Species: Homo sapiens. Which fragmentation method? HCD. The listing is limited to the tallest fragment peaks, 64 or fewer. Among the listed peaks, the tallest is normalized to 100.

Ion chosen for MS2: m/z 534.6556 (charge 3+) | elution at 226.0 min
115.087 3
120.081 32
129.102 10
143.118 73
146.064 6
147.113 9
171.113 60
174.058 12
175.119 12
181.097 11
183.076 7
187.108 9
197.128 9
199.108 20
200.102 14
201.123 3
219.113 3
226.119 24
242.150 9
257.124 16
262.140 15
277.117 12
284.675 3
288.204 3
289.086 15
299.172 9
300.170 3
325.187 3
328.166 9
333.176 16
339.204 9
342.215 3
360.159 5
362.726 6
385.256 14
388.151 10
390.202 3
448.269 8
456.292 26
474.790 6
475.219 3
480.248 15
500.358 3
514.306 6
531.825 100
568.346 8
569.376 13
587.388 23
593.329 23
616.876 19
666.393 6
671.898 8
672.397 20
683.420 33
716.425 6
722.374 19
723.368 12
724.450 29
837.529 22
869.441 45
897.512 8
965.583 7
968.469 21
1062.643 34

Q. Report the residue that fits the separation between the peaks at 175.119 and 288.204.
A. The match is leucine or isoleucine (L/I): gap 113.085, residue mass 113.084.

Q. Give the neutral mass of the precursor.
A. Multiplying (m/z − 1.00728) by 3 gives a neutral mass of 1600.945 Da.

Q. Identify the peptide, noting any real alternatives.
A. GLAQGLPQLHSLVLR (prob. 0.99)

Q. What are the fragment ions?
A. y9(2+) (531.825), a2 (143.118), b2 (171.113), y9 (1062.643), y6 (724.450), int(PQ) (226.119), y5 (587.388), y7 (837.529), y12-NH3(2+) (672.397), y11(2+) (616.876), int(AQG) (257.124), int(AQ) (200.102), y5-H2O (569.376), y1 (175.119), int(QGL) (299.172), int(LPQ) (339.204), b3 (242.150), y12-H2O(2+) (671.898), y8 (965.583), y13(2+) (716.425), y6(2+) (362.726), y8-NH3(2+) (474.790), y2 (288.204), y4 (500.358), int(SL) (201.123)